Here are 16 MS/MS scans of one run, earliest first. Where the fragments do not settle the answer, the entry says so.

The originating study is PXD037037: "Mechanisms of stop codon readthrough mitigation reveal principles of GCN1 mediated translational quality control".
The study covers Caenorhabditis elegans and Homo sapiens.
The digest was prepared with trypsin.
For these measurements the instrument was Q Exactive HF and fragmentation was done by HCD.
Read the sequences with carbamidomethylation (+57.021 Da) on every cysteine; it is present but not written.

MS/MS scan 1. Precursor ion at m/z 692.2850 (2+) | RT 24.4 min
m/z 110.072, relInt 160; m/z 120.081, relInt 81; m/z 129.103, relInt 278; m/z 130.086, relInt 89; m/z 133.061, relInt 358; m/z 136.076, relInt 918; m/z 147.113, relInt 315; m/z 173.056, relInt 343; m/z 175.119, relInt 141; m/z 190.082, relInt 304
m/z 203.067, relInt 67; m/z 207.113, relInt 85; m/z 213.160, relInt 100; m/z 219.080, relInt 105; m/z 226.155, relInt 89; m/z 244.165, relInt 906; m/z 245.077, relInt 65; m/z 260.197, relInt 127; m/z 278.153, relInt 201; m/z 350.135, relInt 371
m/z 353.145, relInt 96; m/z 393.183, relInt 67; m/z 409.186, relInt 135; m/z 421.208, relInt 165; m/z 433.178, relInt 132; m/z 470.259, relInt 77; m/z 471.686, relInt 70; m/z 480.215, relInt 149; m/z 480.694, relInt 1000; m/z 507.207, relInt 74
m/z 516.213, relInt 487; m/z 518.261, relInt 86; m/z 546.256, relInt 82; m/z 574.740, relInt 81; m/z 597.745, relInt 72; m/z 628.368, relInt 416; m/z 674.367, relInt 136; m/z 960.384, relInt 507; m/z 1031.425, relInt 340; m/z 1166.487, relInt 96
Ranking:
1) HRDGESYDAYGN, highly likely
Fragment matches: {"133.06": "y(1)", "190.08": "y(2)", "353.15": "y(3)", "960.38": "b(8)", "480.69": "b(8)++", "1031.43": "b(9)", "516.21": "b(9)++", "597.75": "b(10)++", "173.06": "y(2)-NH3", "471.69": "b(8)-H2O++", "507.21": "b(9)-H2O++", "350.14": "internal YDA", "110.07": "immonium H", "136.08": "immonium Y"}

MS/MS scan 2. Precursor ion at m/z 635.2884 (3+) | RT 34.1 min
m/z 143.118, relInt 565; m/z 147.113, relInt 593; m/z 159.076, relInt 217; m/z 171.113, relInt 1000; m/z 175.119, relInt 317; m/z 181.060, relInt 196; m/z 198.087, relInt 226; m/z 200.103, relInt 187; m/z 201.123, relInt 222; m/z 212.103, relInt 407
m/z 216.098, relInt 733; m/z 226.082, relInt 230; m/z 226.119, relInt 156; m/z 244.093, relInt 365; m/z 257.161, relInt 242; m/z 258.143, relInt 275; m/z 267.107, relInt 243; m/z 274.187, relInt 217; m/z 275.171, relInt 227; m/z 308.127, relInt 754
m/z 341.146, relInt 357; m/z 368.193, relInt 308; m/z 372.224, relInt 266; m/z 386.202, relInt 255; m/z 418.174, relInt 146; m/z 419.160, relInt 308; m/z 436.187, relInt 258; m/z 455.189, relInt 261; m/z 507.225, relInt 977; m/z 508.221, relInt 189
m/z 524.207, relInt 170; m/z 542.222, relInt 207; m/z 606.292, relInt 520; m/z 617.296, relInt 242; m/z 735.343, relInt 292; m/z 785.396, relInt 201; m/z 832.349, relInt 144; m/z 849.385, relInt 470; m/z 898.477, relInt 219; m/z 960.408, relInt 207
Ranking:
1) VASQPNENSQNEVAQ[Deamidated]CK, highly likely
Fragment matches: {"147.11": "y(1)", "436.19": "y(3)", "507.23": "y(4)", "606.29": "y(5)", "735.34": "y(6)", "849.39": "y(7)", "171.11": "b(2)", "258.14": "b(3)", "386.20": "b(4)", "418.17": "y(3)-H2O", "419.16": "y(3)-NH3", "832.35": "y(7)-NH3", "960.41": "y(8)-NH3", "368.19": "b(4)-H2O", "143.12": "a(2)", "159.08": "internal AS", "198.09": "internal SQ-H2O", "212.10": "internal PN", "216.10": "internal SQ", "226.08": "internal NE-H2O", "226.12": "internal QP", "244.09": "internal NE", "341.15": "internal PNE", "455.19": "internal PNEN", "542.22": "internal PNENS"}

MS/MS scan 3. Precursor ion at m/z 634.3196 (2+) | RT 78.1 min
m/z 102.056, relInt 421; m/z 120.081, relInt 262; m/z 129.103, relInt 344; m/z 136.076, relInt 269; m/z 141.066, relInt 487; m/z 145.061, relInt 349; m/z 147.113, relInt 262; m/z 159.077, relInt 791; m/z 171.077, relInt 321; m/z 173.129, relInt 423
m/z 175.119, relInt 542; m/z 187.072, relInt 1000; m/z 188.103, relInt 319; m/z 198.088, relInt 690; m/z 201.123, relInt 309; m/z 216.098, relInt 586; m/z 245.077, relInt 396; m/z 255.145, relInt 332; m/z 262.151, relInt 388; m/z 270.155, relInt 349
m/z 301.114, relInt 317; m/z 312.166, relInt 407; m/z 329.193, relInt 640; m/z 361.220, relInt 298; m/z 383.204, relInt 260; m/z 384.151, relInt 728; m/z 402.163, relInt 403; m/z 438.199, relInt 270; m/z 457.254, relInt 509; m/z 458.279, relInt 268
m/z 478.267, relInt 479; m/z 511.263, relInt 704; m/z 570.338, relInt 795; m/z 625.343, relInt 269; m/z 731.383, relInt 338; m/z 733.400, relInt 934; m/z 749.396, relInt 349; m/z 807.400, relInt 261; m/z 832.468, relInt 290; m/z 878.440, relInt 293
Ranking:
1) LSGSLTDDPSFK picked at isotope +1, about even
Fragment matches: {"147.11": "y(1)", "478.27": "y(4)", "201.12": "b(2)", "129.10": "y(1)-H2O", "173.13": "a(2)", "120.08": "immonium F"}

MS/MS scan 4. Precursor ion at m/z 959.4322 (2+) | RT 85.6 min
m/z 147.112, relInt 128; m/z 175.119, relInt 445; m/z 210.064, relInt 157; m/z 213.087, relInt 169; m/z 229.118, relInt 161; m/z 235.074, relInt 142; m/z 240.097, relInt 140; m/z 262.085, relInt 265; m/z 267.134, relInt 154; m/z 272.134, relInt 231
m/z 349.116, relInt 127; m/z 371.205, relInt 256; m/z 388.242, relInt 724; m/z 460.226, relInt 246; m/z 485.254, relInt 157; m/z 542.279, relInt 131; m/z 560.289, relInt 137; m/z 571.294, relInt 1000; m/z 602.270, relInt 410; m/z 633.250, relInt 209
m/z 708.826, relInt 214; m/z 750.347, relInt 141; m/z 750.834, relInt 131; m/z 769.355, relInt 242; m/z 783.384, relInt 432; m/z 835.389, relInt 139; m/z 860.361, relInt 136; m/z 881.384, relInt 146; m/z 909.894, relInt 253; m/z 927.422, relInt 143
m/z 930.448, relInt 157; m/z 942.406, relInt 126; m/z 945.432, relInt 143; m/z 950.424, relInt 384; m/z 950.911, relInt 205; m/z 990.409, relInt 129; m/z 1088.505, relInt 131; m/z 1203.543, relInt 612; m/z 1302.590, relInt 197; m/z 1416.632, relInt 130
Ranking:
1) RDNGKPDFSADVNM[Oxidation]STF picked at isotope +1, almost certain
Fragment matches: {"267.13": "y(2)", "272.13": "b(2)", "571.29": "b(5)", "783.38": "b(7)", "930.45": "b(8)", "1088.51": "b(10)", "1203.54": "b(11)", "602.27": "b(11)++", "1302.59": "b(12)", "1416.63": "b(13)", "708.83": "b(13)++", "950.42": "parent-NH3++", "213.09": "internal PD", "235.07": "internal M[Oxidation]S", "262.09": "internal NM[Oxidation]", "349.12": "internal NM[Oxidation]S", "633.25": "internal PDFSAD"}

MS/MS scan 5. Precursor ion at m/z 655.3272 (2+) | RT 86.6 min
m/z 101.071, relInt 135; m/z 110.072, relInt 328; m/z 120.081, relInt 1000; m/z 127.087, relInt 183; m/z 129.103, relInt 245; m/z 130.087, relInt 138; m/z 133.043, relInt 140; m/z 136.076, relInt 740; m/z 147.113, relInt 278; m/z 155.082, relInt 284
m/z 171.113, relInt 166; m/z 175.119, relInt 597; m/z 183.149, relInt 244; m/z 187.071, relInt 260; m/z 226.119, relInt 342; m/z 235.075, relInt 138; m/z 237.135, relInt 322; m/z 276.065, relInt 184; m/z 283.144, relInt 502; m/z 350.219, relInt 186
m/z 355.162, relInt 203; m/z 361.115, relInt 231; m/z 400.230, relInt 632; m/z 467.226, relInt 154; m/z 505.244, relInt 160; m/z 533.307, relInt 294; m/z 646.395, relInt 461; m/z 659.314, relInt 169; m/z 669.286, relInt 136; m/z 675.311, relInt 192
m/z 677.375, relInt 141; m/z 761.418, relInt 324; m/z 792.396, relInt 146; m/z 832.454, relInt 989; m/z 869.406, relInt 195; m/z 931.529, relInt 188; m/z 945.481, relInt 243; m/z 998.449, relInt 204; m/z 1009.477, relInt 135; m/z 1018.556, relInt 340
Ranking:
1) GSM[Oxidation]SVADLGSLTR, almost certain
Fragment matches: {"175.12": "y(1)", "533.31": "y(5)", "646.40": "y(6)", "761.42": "y(7)", "832.45": "y(8)", "931.53": "y(9)", "1018.56": "y(10)", "361.12": "b(4)-H2O"}

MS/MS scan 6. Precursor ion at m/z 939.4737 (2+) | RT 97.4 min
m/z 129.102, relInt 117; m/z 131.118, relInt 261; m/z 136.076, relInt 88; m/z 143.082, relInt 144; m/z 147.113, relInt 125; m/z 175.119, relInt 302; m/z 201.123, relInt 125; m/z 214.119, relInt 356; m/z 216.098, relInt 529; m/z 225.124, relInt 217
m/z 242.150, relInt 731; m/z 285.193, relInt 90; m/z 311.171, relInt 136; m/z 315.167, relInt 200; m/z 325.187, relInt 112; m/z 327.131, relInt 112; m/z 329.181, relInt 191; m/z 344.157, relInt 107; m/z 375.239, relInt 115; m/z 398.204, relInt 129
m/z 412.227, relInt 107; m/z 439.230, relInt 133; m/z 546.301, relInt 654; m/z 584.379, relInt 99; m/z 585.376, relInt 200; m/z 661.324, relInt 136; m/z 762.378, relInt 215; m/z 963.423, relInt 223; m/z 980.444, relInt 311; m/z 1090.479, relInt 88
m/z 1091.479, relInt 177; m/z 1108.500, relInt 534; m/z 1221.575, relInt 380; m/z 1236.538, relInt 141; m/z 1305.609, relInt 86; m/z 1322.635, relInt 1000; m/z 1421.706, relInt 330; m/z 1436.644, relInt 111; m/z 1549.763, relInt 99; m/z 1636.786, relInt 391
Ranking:
1) LQSQVTLQW[Dioxidation]TDGNTVR, highly likely
Fragment matches: {"175.12": "y(1)", "375.24": "y(3)", "546.30": "y(5)", "661.32": "y(6)", "762.38": "y(7)", "980.44": "y(8)", "1108.50": "y(9)", "1221.58": "y(10)", "1322.64": "y(11)", "1421.71": "y(12)", "1549.76": "y(13)", "1636.79": "y(14)", "242.15": "b(2)", "329.18": "b(3)", "963.42": "y(8)-NH3", "1090.48": "y(9)-H2O", "1091.48": "y(9)-NH3", "1305.61": "y(11)-NH3", "225.12": "b(2)-NH3", "311.17": "b(3)-H2O", "439.23": "b(4)-H2O", "201.12": "internal VT", "216.10": "internal QS", "315.17": "internal SQV", "344.16": "internal QSQ"}

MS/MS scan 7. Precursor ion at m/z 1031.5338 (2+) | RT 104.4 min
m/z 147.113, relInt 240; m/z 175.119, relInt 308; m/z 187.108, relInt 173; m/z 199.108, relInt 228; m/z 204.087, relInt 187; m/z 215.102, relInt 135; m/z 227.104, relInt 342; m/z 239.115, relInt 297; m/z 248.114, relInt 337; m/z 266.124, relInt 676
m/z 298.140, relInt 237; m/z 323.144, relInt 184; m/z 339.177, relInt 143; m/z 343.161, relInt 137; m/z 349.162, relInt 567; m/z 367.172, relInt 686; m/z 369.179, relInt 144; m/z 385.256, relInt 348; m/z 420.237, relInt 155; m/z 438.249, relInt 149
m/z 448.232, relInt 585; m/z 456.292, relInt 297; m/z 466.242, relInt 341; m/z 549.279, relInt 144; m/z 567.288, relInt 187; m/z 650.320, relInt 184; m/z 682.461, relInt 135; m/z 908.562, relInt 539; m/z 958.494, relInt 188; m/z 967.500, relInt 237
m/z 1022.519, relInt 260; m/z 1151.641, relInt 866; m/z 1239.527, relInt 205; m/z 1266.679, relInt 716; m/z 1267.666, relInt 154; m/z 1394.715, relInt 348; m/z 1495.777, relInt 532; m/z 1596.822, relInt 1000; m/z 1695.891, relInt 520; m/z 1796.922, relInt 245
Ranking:
1) GAHTVTTQN[Deamidated]NEPELLAPLR, almost certain
Fragment matches: {"175.12": "y(1)", "385.26": "y(3)", "456.29": "y(4)", "682.46": "y(6)", "908.56": "y(8)", "1151.64": "y(10)", "1266.68": "y(11)", "1394.72": "y(12)", "1495.78": "y(13)", "1596.82": "y(14)", "1695.89": "y(15)", "967.50": "y(17)++", "266.12": "b(3)", "367.17": "b(4)", "466.24": "b(5)", "567.29": "b(6)", "958.49": "y(17)-H2O++", "248.11": "b(3)-H2O", "349.16": "b(4)-H2O", "448.23": "b(5)-H2O", "549.28": "b(6)-H2O", "650.32": "b(7)-H2O", "339.18": "a(4)", "438.25": "a(5)", "1022.52": "parent-H2O++", "199.11": "internal EP-CO", "227.10": "internal EP", "239.12": "internal HT"}

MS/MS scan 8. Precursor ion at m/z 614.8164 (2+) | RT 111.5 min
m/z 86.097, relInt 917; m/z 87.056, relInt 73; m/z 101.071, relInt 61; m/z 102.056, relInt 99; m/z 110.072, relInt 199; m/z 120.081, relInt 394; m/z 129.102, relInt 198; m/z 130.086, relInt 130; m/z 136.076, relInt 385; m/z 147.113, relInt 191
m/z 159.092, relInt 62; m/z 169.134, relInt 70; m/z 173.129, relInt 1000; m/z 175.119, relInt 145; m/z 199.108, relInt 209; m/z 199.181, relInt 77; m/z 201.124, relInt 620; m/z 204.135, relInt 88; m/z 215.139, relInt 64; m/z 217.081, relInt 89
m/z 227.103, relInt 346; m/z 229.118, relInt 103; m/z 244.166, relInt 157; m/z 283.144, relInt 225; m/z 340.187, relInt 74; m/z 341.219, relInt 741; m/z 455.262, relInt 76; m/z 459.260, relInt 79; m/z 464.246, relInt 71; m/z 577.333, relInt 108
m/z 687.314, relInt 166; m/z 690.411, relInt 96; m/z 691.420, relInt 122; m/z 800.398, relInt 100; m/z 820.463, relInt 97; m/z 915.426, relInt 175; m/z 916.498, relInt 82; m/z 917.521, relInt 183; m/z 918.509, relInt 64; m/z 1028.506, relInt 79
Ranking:
1) SLLDICAN[Deamidated]PPK, more likely than not
Fragment matches: {"147.11": "y(1)", "244.17": "y(2)", "341.22": "y(3)", "687.31": "y(6)", "800.40": "y(7)", "915.43": "y(8)", "1028.51": "y(9)", "201.12": "b(2)", "129.10": "y(1)-H2O", "130.09": "y(1)-NH3", "173.13": "a(2)", "229.12": "internal LD", "86.10": "immonium L/I"}

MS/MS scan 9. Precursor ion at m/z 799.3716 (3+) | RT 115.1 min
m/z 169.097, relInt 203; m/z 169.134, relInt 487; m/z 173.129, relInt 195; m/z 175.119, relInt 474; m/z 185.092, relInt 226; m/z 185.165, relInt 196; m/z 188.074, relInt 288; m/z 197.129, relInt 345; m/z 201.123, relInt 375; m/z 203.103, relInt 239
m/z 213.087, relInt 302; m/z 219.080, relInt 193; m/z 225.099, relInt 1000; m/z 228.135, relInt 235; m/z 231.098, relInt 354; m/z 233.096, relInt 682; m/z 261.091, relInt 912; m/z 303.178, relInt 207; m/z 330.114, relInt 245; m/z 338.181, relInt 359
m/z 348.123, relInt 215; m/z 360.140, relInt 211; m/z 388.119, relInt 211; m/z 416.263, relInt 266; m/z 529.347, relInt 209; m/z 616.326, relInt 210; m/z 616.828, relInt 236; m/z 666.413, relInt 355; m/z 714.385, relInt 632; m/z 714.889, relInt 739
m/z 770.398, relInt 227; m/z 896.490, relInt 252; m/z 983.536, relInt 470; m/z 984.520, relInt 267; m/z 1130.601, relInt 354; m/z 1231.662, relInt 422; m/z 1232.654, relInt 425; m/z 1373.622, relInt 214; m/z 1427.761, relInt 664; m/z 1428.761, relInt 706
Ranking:
1) METEEM[Oxidation]AEPVTFSTEHLLQR picked at isotope +2, almost certain
Fragment matches: {"175.12": "y(1)", "303.18": "y(2)", "416.26": "y(3)", "529.35": "y(4)", "666.41": "y(5)", "896.49": "y(7)", "983.54": "y(8)", "1130.60": "y(9)", "1231.66": "y(10)", "616.33": "y(10)++", "1427.76": "y(12)", "714.39": "y(12)++", "261.09": "b(2)", "770.40": "y(13)-NH3++", "233.10": "a(2)", "169.13": "internal PV-CO", "173.13": "internal VT-CO", "197.13": "internal PV", "201.12": "internal VT", "203.10": "internal ET-CO", "213.09": "internal ET-H2O", "219.08": "internal M[Oxidation]A", "231.10": "internal ET", "330.11": "internal EM[Oxidation]A-H2O", "348.12": "internal EM[Oxidation]A", "360.14": "internal ETE", "616.83": "y(10)++ iso1", "714.89": "y(12)++ iso1", "1428.76": "y(12) iso1"}

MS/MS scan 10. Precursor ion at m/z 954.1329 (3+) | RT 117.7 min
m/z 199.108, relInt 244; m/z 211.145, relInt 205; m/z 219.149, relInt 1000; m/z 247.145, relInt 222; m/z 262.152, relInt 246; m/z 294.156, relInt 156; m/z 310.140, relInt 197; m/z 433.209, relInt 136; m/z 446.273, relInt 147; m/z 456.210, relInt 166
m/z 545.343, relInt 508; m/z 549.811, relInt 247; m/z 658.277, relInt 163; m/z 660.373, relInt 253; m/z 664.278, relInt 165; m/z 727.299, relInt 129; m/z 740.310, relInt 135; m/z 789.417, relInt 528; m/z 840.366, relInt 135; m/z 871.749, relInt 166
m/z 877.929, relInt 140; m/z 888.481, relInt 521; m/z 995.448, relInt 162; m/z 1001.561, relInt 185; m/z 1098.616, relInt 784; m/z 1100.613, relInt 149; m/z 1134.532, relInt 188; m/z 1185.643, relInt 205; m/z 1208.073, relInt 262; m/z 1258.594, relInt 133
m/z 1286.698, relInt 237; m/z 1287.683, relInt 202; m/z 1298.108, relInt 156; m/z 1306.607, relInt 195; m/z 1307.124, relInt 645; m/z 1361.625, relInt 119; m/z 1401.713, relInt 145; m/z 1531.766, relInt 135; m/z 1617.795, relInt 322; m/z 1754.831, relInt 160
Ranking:
1) FVPTEQSDSIHSEDTSPIVEDVAISR picked at isotope +2, highly likely
Fragment matches: {"262.15": "y(2)", "446.27": "y(4)", "545.34": "y(5)", "660.37": "y(6)", "789.42": "y(7)", "888.48": "y(8)", "1001.56": "y(9)", "1098.62": "y(10)", "549.81": "y(10)++", "1185.64": "y(11)", "1286.70": "y(12)", "1401.71": "y(13)", "1617.80": "y(15)", "1754.83": "y(16)", "877.93": "y(16)++", "1306.61": "y(24)++", "247.15": "b(2)", "1134.53": "y(21)-NH3++", "1298.11": "y(24)-NH3++", "219.15": "a(2)", "199.11": "internal PT", "211.15": "internal PI", "456.21": "internal PTEQ"}

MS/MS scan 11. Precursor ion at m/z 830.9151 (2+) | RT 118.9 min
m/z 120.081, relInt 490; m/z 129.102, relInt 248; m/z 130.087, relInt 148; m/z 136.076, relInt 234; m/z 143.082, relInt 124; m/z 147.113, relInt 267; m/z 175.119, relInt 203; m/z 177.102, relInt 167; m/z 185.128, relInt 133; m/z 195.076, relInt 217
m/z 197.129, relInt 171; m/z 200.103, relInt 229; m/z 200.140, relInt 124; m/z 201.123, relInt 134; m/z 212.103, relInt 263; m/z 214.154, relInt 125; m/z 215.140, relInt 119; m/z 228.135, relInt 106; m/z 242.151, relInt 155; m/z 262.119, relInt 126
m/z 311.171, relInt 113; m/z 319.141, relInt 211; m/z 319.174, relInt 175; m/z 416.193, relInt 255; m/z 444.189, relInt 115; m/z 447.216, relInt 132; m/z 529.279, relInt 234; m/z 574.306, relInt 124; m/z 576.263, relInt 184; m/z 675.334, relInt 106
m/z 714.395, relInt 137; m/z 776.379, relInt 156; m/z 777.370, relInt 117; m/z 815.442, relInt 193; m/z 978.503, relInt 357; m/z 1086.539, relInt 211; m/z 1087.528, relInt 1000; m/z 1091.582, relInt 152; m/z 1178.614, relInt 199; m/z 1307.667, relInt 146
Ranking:
1) AAGFNLPN[Deamidated]VTVEDQGK, highly likely
Fragment matches: {"147.11": "y(1)", "447.22": "y(4)", "576.26": "y(5)", "675.33": "y(6)", "776.38": "y(7)", "1087.53": "y(10)", "143.08": "b(2)", "200.10": "b(3)", "129.10": "y(1)-H2O", "130.09": "y(1)-NH3", "444.19": "b(5)-NH3", "319.14": "internal GFN", "120.08": "immonium F"}

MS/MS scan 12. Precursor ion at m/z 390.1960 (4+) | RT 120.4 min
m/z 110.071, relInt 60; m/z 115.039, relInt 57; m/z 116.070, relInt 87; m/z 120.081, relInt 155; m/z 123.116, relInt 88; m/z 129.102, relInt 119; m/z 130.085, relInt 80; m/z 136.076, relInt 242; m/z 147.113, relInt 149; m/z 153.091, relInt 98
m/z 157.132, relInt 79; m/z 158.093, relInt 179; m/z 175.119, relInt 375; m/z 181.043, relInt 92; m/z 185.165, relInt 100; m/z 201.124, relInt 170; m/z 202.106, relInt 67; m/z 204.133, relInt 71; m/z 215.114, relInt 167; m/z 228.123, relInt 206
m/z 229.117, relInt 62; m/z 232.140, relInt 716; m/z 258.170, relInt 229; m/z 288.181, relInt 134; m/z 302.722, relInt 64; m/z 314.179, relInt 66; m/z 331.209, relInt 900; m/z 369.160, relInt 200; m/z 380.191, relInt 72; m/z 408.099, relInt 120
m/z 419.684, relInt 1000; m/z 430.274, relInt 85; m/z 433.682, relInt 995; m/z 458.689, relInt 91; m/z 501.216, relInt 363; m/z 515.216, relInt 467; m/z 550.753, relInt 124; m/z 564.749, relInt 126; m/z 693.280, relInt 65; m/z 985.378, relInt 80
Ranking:
1) ALGETLNEYVVVGR plus a calcium ion in place of two protons (+37.947 Da), site not determined, about even
Fragment matches: {"175.12": "y(1)", "232.14": "y(2)", "331.21": "y(3)", "430.27": "y(4)", "158.09": "y(1)-NH3", "215.11": "y(2)-NH3", "314.18": "y(3)-NH3", "157.13": "a(2)", "136.08": "immonium Y"}

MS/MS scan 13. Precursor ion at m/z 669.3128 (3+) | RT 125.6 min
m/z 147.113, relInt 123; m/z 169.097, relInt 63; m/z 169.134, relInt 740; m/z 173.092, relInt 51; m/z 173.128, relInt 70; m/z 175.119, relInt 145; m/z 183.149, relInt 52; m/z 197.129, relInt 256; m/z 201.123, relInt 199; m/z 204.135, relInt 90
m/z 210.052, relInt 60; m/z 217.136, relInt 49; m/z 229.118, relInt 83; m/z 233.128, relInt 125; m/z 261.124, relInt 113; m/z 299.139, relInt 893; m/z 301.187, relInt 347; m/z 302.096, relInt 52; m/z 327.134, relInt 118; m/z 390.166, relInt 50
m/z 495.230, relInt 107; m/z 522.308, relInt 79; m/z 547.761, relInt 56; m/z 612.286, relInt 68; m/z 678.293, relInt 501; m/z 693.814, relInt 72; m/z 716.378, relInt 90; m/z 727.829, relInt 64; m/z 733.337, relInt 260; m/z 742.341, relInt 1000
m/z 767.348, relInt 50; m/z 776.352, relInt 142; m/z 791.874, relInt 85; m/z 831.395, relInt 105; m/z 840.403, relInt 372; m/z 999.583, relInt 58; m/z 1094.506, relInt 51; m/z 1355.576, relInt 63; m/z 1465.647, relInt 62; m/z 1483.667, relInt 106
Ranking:
1) YYPVPYESGLAGEGLAPGK, carrying a calcium ion in place of two protons (+37.947 Da) at an undetermined site, highly likely
Fragment matches: {"147.11": "y(1)", "204.14": "y(2)", "301.19": "y(3)", "1094.51": "y(12)", "547.76": "y(12)++", "612.29": "y(13)++", "693.81": "y(14)++", "1483.67": "y(15)", "742.34": "y(15)++", "791.87": "y(16)++", "840.40": "y(17)++", "327.13": "b(2)", "733.34": "y(15)-H2O++", "831.40": "y(17)-H2O++", "299.14": "a(2)", "169.10": "internal AP", "169.13": "internal PV-CO", "197.13": "internal PV", "233.13": "internal YP-CO", "261.12": "internal YP", "390.17": "internal PYE"}

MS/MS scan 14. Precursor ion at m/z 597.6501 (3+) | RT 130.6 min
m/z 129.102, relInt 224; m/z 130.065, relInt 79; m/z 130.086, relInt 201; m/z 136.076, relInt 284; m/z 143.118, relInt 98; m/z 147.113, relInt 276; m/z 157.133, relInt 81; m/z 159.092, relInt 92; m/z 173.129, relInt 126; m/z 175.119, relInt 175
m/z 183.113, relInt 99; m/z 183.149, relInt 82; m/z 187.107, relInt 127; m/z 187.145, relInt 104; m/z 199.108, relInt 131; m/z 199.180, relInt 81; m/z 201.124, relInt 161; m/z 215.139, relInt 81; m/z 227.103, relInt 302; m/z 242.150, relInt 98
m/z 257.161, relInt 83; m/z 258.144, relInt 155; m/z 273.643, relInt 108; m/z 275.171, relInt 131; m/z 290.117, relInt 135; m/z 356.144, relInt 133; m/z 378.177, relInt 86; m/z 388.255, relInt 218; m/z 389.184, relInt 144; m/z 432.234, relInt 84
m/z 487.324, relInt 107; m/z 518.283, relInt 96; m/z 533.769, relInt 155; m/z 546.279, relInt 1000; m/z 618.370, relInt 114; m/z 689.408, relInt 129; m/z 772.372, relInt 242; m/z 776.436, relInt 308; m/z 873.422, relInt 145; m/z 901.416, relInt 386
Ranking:
1) RQFNPEEISAMVLQK picked at isotope +1, almost certain
Fragment matches: {"147.11": "y(1)", "275.17": "y(2)", "388.26": "y(3)", "487.32": "y(4)", "618.37": "y(5)", "689.41": "y(6)", "776.44": "y(7)", "432.23": "b(3)", "546.28": "b(4)", "273.64": "b(4)++", "772.37": "b(6)", "901.42": "b(7)", "129.10": "y(1)-H2O", "130.09": "y(1)-NH3", "257.16": "y(2)-H2O", "258.14": "y(2)-NH3", "378.18": "b(6)-NH3++", "518.28": "a(4)", "873.42": "a(7)", "173.13": "internal IS-CO", "183.11": "internal IS-H2O", "199.11": "internal PE-CO", "201.12": "internal IS", "227.10": "internal PE", "242.15": "internal LQ", "290.12": "internal SAM", "356.14": "internal PEE", "389.18": "internal SAMV"}

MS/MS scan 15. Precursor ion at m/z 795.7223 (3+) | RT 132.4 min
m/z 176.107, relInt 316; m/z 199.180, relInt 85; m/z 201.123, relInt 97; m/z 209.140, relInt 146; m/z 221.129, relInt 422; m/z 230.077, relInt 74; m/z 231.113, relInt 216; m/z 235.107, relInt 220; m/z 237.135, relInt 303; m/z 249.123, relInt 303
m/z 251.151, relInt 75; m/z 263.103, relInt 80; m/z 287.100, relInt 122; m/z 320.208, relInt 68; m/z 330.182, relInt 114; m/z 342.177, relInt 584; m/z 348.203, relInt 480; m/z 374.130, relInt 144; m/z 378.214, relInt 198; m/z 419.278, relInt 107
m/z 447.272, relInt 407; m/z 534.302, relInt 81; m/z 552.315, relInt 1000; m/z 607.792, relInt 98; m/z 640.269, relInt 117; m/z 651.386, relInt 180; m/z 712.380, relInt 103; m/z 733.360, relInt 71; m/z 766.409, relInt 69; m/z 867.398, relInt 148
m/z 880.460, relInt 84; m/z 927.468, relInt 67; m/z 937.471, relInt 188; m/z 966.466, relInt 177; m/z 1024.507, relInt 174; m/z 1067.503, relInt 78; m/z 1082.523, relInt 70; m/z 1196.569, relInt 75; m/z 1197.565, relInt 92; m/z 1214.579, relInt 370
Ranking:
1) FTVNLHTNTADFSGNDVPLHVS, almost certain
Fragment matches: {"342.18": "y(3)", "552.32": "y(5)", "651.39": "y(6)", "766.41": "y(7)", "880.46": "y(8)", "937.47": "y(9)", "1024.51": "y(10)", "249.12": "b(2)", "712.38": "b(6)", "927.47": "b(8)", "1214.58": "b(11)", "607.79": "b(11)++", "534.30": "y(5)-H2O", "231.11": "b(2)-H2O", "330.18": "b(3)-H2O", "1082.52": "b(10)-NH3", "1196.57": "b(11)-H2O", "1197.57": "b(11)-NH3", "221.13": "a(2)", "201.12": "internal TV", "209.14": "internal HV-CO", "230.08": "internal ND", "235.11": "internal FS", "237.14": "internal HV", "251.15": "internal LH", "263.10": "internal DF", "287.10": "internal GND", "348.20": "internal PLH", "374.13": "internal SGND", "447.27": "internal VPLH"}

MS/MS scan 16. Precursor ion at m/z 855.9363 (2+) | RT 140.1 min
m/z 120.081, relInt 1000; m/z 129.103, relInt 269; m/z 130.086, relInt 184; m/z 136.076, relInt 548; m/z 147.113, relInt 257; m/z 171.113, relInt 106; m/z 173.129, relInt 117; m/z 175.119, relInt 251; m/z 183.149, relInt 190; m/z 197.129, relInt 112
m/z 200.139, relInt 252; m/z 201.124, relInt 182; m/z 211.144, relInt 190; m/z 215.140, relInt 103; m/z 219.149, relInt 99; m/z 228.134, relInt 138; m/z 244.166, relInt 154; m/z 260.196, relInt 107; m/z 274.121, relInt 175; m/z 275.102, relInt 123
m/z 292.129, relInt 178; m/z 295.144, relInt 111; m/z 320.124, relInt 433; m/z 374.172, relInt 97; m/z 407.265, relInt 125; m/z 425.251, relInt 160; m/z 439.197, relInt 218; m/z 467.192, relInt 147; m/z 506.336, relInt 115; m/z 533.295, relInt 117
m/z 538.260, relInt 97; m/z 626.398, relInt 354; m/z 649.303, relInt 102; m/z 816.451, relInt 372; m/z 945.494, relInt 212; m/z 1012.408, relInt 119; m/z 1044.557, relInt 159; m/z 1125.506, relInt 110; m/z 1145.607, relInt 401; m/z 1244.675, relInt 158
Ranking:
1) N[Deamidated]GFFVTVEPSVTTSPK, highly likely
Fragment matches: {"147.11": "y(1)", "244.17": "y(2)", "533.30": "y(5)", "816.45": "y(8)", "945.49": "y(9)", "1044.56": "y(10)", "1145.61": "y(11)", "1244.68": "y(12)", "320.12": "b(3)", "467.19": "b(4)", "129.10": "y(1)-H2O", "130.09": "y(1)-NH3", "649.30": "b(6)-H2O", "292.13": "a(3)", "439.20": "a(4)", "173.13": "internal VT-CO", "201.12": "internal VT", "295.14": "internal FF", "120.08": "immonium F"}